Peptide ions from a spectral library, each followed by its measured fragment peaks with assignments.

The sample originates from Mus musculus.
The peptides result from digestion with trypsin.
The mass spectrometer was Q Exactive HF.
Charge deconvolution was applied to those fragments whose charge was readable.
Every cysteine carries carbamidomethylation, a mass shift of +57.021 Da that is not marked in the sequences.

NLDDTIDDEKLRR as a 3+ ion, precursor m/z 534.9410
101.07 3
110.07 6
120.08 12
129.10 14
130.09 5
133.04 6
133.06 3
136.08 5
141.10 5
143.12 4
146.06 4
147.11 10
155.12 12
157.13 4
159.09 5
161.04 4
171.11 5
173.13 7
175.12 24 y1
183.11 17
187.14 8
200.14 55 a2
201.11 4
201.12 9
211.11 5 b2-NH3
215.14 3
228.13 7 b2
229.10 6
246.13 85
274.12 11
307.14 5
309.11 3
326.18 3
331.14 15
332.11 4 int. DDT
343.21 39
402.18 5
472.29 4
480.27 23
564.81 3 y9-NH3²⁺
621.83 5 y10-H2O²⁺
666.35 21
672.40 3
693.34 3
695.83 6
701.44 24 y5
725.32 4
737.38 9
746.36 4
749.36 3
794.41 100
816.47 20 y6
878.40 4
904.49 4
931.50 5 y7
1044.58 15 y8
1050.49 5
1067.52 9
1145.63 33 y9
1260.66 36 y10
1357.67 20 y11-H2O
1375.68 87 y11
1488.77 9 y12
1498.75 24
Certainty: confident, 99%